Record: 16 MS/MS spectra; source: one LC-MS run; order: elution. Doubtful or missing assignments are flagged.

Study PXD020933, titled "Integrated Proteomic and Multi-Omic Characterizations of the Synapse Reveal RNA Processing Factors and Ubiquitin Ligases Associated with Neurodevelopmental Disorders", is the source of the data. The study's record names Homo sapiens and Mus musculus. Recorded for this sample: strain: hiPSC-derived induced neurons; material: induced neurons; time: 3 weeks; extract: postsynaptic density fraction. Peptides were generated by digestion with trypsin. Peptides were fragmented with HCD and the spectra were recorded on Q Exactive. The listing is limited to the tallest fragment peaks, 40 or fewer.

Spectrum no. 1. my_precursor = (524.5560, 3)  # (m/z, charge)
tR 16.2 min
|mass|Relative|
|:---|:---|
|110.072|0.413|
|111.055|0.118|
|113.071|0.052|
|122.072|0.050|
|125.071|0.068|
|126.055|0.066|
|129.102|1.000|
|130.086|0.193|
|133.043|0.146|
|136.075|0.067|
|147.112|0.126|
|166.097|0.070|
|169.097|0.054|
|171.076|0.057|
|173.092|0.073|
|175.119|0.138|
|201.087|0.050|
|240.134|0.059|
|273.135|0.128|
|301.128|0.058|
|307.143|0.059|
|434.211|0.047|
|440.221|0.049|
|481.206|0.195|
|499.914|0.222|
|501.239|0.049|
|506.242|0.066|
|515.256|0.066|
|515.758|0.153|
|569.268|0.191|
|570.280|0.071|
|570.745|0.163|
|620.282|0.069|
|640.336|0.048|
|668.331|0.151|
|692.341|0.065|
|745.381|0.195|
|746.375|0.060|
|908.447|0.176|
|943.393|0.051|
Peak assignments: 147.112 is y1 +K | 307.143 is y2 +C[+57.0215] | 481.206 is y4 +SS | 570.745 is y9^2 | 620.282 is y10^2 +V | 129.102 is y1-18 | 130.086 is y1-17 | 569.268 is b5-18 | 668.331 is b6-18 | 943.393 is b8-18 | 133.043 is C(cam) immonium
Rank 1: ESDVRVC[+57.0215]DESSC[+57.0215]K selected as M+1 - fairly confident
Elemental formula: C59H99N19O27S2

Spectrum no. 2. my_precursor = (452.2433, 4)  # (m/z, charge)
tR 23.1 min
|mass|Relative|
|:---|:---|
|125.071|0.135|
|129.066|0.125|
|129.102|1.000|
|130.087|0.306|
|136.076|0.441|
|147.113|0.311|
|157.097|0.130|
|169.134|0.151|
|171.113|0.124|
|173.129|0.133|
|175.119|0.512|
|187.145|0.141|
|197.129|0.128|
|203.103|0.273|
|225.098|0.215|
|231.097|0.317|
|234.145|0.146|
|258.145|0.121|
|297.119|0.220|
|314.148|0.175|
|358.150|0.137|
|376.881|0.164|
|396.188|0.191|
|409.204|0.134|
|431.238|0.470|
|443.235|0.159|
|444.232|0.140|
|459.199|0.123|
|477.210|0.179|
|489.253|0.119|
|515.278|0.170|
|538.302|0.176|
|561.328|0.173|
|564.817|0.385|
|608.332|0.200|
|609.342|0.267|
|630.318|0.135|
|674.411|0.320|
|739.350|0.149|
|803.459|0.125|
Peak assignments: 147.113 is y1 +K | 564.817 is y9^2 | 376.881 is y9^3 | 608.332 is y10^2 +S | 314.148 is b3 +QGQ | 477.210 is b4 +Y | 129.102 is y1-18 | 130.087 is y1-17 | 258.145 is y2-17 | 297.119 is b3-17 | 459.199 is b4-18 | 136.076 is Y immonium
Rank 1: QGQYLSPEEKEKLQK selected as M+1 - fairly confident
Elemental formula: C79H129N21O27

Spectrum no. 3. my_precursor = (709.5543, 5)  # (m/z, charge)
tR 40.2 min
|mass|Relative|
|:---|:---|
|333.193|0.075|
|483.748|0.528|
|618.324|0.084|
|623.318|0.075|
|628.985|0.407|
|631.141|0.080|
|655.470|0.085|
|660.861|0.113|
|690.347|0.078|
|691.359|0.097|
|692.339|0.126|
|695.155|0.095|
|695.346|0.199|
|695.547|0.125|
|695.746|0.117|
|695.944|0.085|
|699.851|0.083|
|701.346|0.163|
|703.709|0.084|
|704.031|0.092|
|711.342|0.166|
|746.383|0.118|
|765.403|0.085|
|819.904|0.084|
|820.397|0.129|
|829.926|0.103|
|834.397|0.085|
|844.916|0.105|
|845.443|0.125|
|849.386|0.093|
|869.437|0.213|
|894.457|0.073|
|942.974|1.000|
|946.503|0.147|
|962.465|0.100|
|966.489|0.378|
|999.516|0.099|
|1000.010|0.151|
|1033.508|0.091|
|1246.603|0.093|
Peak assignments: 701.346 is y7 | 869.437 is y9 +PA | 966.489 is y10 +P | 483.748 is y10^2 | 711.342 is y15-17^2
Rank 1: APVYM[+15.9949]PHPETPSKPSPC[+57.0215]LVGEASKPPAPSEGSPK selected as M+1 - tentative

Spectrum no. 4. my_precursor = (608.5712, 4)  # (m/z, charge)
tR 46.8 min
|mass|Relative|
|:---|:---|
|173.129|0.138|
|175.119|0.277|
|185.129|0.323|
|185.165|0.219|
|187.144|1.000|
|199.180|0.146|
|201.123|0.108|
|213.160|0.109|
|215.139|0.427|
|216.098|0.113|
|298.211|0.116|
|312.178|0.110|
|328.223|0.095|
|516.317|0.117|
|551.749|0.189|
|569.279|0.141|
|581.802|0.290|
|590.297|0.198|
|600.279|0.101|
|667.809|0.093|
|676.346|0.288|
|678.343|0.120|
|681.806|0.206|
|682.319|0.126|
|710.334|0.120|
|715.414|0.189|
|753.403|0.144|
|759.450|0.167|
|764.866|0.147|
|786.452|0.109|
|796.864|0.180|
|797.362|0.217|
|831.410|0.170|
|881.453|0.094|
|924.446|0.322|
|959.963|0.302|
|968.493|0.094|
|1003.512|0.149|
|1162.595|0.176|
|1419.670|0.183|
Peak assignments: 175.119 is y1 +R | 312.178 is y2 +H | 569.279 is y4 +QE | 753.403 is y6 +AL | 881.453 is y7 +Q | 968.493 is y8 +S | 1162.595 is y10 +PP | 581.802 is y10^2 | 1419.670 is y12 +PC[+57.0215] | 831.410 is y15^2 +GGK | 924.446 is y17^2 +GE | 959.963 is y18^2 +A | 215.139 is b2 +TI | 328.223 is b3 +L | 187.144 is a2 | 185.129 is int LA | 216.098 is int SQ | 298.211 is int ILA
Rank 1: TILALAGEGGKPC[+57.0215]PPSQALQEHR selected as M+1 - confident
Elemental formula: C104H172N32O33S

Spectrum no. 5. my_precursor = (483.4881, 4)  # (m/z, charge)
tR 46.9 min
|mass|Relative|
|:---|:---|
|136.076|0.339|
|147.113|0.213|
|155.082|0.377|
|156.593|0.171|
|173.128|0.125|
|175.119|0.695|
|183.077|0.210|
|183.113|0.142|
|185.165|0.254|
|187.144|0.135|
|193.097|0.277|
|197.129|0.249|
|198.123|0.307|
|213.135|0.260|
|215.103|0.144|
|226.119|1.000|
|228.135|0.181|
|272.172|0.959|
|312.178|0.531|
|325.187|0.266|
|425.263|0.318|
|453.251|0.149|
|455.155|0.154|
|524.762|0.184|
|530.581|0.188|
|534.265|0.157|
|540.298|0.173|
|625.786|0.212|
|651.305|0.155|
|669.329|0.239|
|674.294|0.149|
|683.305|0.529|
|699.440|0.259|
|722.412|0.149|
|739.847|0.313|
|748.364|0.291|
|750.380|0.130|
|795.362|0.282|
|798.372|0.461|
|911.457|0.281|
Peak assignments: 175.119 is y1 +R | 312.178 is y2 +H | 156.593 is y2^2 | 425.263 is y3 +I | 213.135 is y3^2 | 669.329 is y5 +ED | 798.372 is y6 +E | 911.457 is y7 +L | 524.762 is y8^2 +H | 625.786 is y10^2 +SD | 683.305 is y11^2 +D | 739.847 is y12^2 +L | 226.119 is b2 +[+26.0157]-AQ | 325.187 is b3 +V | 674.294 is y11-18^2 | 795.362 is y13-17^2 | 750.380 is b7-18 | 198.123 is a2 | 228.135 is int QV | 455.155 is int DSDH
Rank 1: [+26.0157]-AQVQLDSDHLEEDIHR - fairly confident

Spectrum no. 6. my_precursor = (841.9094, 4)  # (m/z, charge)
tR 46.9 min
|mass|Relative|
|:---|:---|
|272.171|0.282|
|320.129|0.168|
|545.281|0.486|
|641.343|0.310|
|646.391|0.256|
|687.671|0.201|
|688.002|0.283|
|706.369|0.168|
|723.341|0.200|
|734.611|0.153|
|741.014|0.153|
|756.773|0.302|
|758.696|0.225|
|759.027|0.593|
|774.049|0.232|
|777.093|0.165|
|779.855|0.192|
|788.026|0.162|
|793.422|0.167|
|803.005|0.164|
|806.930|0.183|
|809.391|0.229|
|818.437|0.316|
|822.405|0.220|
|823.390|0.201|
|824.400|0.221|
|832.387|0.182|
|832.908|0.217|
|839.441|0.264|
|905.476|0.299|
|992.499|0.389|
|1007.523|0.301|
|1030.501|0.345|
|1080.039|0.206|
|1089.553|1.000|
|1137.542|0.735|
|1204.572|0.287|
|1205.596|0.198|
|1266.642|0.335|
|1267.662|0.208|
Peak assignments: 646.391 is y6 | 818.437 is y8 +GD | 905.476 is y9 +S | 992.499 is y10 +S | 1089.553 is y11 +P | 545.281 is y11^2 | 1204.572 is y12 +D | 641.343 is b6 | 839.441 is b8 +PT | 1267.662 is b12 | 806.930 is b15^2 +HHA | 1030.501 is b19^2 | 1080.039 is b20^2 +V | 1137.542 is b21^2 +D | 758.696 is b21^3 | 822.405 is b8-17 | 759.027 is b21^3 iso1
Rank 1: TRPASQPTPFALHHAASC[+57.0215]EVDPSSGDSISLAR selected as M+2 - fairly confident
Elemental formula: C142H224N44O49S

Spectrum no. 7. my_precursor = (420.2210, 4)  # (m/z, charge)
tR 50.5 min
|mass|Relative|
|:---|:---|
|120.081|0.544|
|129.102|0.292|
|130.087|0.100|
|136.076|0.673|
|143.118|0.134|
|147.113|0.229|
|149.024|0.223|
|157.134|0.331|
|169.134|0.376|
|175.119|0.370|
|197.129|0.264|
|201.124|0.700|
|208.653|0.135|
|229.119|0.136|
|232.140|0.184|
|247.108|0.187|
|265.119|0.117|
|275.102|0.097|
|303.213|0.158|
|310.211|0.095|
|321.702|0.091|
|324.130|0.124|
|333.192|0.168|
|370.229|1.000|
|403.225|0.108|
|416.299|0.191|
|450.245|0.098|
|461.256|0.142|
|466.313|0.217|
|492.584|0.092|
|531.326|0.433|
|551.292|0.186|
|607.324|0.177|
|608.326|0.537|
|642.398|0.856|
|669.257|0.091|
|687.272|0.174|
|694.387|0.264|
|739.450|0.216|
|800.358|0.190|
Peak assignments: 175.119 is y1 +R | 303.213 is y2 +K | 416.299 is y3 +I | 208.653 is y3^2 | 531.326 is y4 +D | 694.387 is y5 +Y | 157.134 is a2 | 120.081 is F immonium | 136.076 is Y immonium
Rank 1: ALEH[+57.0215]FTDLYDIKR - doubtful

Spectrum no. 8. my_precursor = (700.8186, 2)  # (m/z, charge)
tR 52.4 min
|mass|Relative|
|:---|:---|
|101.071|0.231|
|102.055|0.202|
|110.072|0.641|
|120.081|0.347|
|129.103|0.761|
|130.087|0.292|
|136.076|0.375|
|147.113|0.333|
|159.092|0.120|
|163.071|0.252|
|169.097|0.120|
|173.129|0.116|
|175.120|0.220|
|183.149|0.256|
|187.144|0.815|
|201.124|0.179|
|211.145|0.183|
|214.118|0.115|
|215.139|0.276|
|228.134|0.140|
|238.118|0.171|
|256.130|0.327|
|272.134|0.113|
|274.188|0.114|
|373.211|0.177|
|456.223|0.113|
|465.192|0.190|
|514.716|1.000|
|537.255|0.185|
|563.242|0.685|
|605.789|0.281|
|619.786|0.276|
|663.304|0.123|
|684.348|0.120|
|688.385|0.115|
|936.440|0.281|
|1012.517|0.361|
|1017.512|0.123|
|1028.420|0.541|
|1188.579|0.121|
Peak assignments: 163.071 is y2 +SG | 373.211 is y4 +PL | 936.440 is y8 | 537.255 is y9^2 +H | 465.192 is b4 | 1028.420 is b8 | 514.716 is b8^2 | 563.242 is b9^2 +P | 619.786 is b10^2 +L | 663.304 is b11^2 +S | 173.129 is int LS-28 | 183.149 is int PL-28 | 201.124 is int LS | 211.145 is int PL | 102.055 is E immonium | 110.072 is H immonium | 136.076 is Y immonium
Rank 1: C[+39.9949]AIHYREDPLSG - leaning

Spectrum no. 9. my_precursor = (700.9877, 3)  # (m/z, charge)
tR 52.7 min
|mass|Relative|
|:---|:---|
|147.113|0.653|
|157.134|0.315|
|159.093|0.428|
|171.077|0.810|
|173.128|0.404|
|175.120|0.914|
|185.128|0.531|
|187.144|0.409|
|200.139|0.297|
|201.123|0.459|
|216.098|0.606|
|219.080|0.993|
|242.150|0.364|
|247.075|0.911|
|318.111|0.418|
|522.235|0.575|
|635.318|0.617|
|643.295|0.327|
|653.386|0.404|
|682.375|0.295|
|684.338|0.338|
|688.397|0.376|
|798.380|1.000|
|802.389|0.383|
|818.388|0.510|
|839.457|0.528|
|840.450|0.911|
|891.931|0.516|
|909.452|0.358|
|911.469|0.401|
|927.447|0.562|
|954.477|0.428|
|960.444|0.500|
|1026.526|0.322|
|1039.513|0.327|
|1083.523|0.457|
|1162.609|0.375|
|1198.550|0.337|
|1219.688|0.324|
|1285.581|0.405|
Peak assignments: 175.120 is y1 +R | 522.235 is y4 +MSE | 635.318 is y5 +I | 798.380 is y6 +Y | 911.469 is y7 +L | 1039.513 is y8 +Q | 818.388 is y13^2 | 891.931 is y14^2 +F | 927.447 is y15^2 +A | 247.075 is b2 +DM | 318.111 is b3 +A | 219.080 is a2
Rank 1: DMAFSKDHEQLYIMSER selected as M+1 - confident
Elemental formula: C90H138N24O30S2

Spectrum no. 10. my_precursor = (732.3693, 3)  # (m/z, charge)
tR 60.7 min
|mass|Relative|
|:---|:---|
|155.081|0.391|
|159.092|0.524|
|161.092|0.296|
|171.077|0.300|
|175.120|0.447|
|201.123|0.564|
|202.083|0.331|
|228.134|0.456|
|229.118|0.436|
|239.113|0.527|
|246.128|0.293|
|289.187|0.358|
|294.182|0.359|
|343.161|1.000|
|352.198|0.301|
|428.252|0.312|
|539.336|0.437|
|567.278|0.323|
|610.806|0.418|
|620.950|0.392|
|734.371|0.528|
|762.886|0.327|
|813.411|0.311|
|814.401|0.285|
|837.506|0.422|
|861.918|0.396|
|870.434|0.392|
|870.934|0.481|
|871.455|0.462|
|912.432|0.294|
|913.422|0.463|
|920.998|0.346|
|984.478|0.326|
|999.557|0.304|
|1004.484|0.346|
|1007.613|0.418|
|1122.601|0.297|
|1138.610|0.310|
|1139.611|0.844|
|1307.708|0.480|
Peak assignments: 289.187 is y3 +AAK | 539.336 is y5 +HL | 837.506 is y8 +NAL | 1007.613 is y10 +GL | 762.886 is y14^2 | 813.411 is y15^2 +T | 870.434 is y16^2 +N | 984.478 is y18^2 +DI | 228.134 is b3 +GGI | 343.161 is b4 +D | 201.123 is y2-17 | 861.918 is y16-17^2 | 870.934 is y16^2 iso1
Rank 1: GGIDINTC[+57.0215]NQN[+0.9840]GLNALHLAAK - leaning; else GGIDINTC[+57.0215]N[+0.9840]QNGLNALHLAAK - doubtful
Localization is not certain.

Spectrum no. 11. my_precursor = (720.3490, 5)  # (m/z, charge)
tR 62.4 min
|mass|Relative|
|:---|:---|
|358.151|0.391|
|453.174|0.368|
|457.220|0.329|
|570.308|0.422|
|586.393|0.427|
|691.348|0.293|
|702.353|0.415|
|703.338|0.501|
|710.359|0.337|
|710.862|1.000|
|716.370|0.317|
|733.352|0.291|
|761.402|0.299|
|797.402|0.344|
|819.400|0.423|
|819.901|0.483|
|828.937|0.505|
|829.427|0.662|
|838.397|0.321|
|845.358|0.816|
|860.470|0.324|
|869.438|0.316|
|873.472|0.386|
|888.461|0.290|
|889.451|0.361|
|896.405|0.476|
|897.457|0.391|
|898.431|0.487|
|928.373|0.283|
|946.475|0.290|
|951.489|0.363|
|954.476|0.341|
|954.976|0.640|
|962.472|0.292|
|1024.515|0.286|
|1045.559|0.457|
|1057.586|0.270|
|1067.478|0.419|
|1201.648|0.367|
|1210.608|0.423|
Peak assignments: 761.402 is y6 | 860.470 is y7 +V | 1045.559 is y9 +NA | 1201.648 is y11 +GV | 716.370 is y13^2 +TE | 828.937 is y15^2 +PQ | 358.151 is b3 +GHY | 457.220 is b4 +V | 570.308 is b5 +L | 845.358 is b7 +C[+57.0215]D
Rank 1: GHYVLC[+57.0215]DFGSATNKFQNPQTEGVNAVEDEIKK selected as M+2 - tentative; else GHYVLC[+57.0215]DFGSATN[+0.9840]KFQNPQTEGVNAVEDEIKK selected as M+1 - doubtful; else GHYVLC[+57.0215]DFGSATNKFQN[+0.9840]PQTEGVNAVEDEIKK selected as M+1 - doubtful; else GHYVLC[+57.0215]DFGSATNKFQNPQ[+0.9840]TEGVNAVEDEIKK selected as M+1 - doubtful
A deamidated peptide is hard to tell from a heavier isotope of the unmodified one.

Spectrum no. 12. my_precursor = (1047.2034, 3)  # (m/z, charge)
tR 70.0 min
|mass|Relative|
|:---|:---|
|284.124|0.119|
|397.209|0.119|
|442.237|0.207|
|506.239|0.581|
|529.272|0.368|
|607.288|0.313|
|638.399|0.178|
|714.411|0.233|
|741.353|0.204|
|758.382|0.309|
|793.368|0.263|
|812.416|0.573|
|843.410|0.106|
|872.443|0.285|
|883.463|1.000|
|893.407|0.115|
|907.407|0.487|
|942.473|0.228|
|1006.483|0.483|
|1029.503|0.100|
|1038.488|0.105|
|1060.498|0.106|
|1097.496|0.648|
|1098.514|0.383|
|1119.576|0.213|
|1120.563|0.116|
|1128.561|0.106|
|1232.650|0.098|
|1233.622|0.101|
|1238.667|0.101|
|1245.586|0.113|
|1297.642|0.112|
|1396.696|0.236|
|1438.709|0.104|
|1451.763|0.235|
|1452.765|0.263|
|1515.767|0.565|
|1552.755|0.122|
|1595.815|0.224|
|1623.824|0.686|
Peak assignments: 506.239 is y4 | 607.288 is y5 +T | 793.368 is y6 +W | 907.407 is y7 +N | 1006.483 is y8 +V | 1119.576 is y9 +I | 1232.650 is y10 +L | 1515.767 is y13 +PGE | 758.382 is y13^2 | 1128.561 is y23^2 | 529.272 is b5 | 812.416 is b8 +PSV | 883.463 is b9 +A | 442.237 is b9^2 | 1438.709 is b16 | 1552.755 is b18 +GG | 1623.824 is b19 +A | 843.410 is y7-64 | 1451.763 is y13-64 | 942.473 is y19-18^2 | 1595.815 is a19 | 284.124 is int PGE | 397.209 is int PGEL | 1452.765 is y13-64 iso1
Rank 1: TREAAPSVAPSGLSGGGGAPGELIVNWTPM[+15.9949]SR selected as M+1 - fairly confident
Elemental formula: C134H216N40O45S

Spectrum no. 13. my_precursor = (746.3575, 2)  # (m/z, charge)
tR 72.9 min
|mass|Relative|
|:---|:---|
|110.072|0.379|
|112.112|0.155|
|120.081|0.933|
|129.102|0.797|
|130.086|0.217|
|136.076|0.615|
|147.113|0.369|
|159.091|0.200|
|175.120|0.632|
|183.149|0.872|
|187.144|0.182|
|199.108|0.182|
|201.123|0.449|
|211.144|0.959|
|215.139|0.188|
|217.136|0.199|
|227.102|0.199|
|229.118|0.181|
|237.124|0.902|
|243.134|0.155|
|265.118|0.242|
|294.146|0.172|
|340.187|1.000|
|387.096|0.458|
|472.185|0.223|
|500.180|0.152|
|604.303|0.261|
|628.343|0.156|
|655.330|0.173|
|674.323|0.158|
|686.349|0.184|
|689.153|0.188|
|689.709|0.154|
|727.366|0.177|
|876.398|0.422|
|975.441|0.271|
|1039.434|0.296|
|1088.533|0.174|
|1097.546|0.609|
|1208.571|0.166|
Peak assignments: 147.113 is y1 +K | 294.146 is y2 +M[+15.9949] | 1039.434 is y8 | 211.144 is b2 +[+26.0157]-LA | 340.187 is b3 +E | 655.330 is b6 +ISD | 129.102 is y1-18 | 130.086 is y1-17 | 975.441 is y8-64 | 1088.533 is y9-64 | 112.112 is a1 | 183.149 is a2 | 159.091 is W immonium
Rank 1: [+26.0157]-LAEISDVWEEM[+15.9949]K - fairly confident

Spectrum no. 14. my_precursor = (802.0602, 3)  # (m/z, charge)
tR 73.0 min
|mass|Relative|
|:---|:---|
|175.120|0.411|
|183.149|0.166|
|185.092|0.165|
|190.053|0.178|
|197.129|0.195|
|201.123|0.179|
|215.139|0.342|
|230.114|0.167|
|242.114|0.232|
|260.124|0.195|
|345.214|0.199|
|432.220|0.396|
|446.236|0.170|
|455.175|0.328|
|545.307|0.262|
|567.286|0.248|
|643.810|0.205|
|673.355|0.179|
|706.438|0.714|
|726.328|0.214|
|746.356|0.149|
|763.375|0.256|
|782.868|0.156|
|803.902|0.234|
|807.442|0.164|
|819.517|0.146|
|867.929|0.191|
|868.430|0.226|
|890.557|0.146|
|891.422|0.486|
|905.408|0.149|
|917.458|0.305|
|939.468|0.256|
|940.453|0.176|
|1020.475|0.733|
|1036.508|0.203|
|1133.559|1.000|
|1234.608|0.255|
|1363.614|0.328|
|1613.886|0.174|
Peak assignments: 175.120 is y1 +R | 446.236 is y4 +SPS | 545.307 is y5 +V | 1036.508 is y9 | 1133.559 is y10 +P | 567.286 is y10^2 | 1234.608 is y11 +T | 230.114 is b2 +TQ | 917.458 is y8-18 | 905.408 is b8-18
Rank 1: TQSEQVYSFVTPTFDQVSPSR selected as M+1 - fairly confident
Elemental formula: C106H159N27O37

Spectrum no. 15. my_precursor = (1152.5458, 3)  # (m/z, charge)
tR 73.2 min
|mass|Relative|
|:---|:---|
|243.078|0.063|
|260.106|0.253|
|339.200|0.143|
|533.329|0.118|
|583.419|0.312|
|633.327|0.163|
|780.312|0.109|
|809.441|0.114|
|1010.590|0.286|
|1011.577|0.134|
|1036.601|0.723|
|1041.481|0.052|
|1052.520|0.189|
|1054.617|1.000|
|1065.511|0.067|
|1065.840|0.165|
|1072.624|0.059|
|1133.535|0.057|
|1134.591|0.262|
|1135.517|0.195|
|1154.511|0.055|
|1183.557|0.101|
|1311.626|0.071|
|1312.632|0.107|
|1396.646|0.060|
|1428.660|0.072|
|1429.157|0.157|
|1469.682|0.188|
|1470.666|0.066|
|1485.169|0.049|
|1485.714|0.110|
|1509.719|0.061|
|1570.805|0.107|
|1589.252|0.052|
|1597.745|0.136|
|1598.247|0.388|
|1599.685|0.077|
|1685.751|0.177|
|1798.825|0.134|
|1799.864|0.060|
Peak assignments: 533.329 is y5 | 809.441 is y7 +FE | 1052.520 is y9 +NE | 1183.557 is y10 +M | 1311.626 is y11 +Q | 1469.682 is y13 +SA | 1685.751 is y15 +SE | 1798.825 is y16 +I | 1428.660 is y26^2 | 1597.745 is y29^2 +PQI | 1065.511 is y29^3 | 260.106 is b2 +VC[+57.0215] | 1396.646 is b25^2 | 1589.252 is y29-17^2 | 339.200 is int PQI | 1065.840 is y29^3 iso1 | 1312.632 is y11 iso1 | 1429.157 is y26^2 iso1 | 1598.247 is y29^2 iso1
Rank 1: VC[+57.0215]PQIDADNATDNKIISESAQMNEFETLTAK selected as M+2 - doubtful; else VC[+57.0215]PQIDADNATDN[+0.9840]KIISESAQMNEFETLTAK selected as M+1 - doubtful; else VC[+57.0215]PQIDADN[+0.9840]ATDNKIISESAQMNEFETLTAK selected as M+1 - doubtful
A deamidated peptide is hard to tell from a heavier isotope of the unmodified one.

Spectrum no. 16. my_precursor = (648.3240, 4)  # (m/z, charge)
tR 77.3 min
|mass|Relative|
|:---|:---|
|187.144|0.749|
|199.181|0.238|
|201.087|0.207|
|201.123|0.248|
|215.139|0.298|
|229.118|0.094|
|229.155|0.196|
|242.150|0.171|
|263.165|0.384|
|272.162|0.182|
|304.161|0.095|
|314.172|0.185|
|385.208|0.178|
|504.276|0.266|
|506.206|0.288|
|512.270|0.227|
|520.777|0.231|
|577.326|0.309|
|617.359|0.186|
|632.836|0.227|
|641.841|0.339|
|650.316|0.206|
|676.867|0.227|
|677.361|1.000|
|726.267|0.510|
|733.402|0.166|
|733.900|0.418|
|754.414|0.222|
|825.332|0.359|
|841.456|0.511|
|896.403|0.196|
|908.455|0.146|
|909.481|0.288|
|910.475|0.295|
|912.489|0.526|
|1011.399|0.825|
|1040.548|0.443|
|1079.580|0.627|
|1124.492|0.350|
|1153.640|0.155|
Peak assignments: 304.161 is y2 +ER | 504.276 is y4 +TV | 617.359 is y5 +I | 754.414 is y6 +H | 841.456 is y7 +S | 912.489 is y8 +A | 1040.548 is y9 +Q | 520.777 is y9^2 | 1153.640 is y10 +I | 577.326 is y10^2 | 641.841 is y11^2 +Q[+0.9840] | 677.361 is y12^2 +A | 733.900 is y13^2 +L | 726.267 is b6 | 825.332 is b7 +V | 1011.399 is b9 +AD | 506.206 is b9^2 | 1124.492 is b10 +L | 512.270 is y9-17^2 | 632.836 is y11-18^2 | 187.144 is int IT-28 | 201.087 is int AQ[+0.9840] | 201.123 is int TV | 215.139 is int IT | 229.118 is int EV | 242.150 is int IQ | 314.172 is int LAQ[+0.9840]
Rank 1: SNHEEEVADLLAQ[+0.9840]IQASHITVER - confident
Elemental formula: C109H176N32O41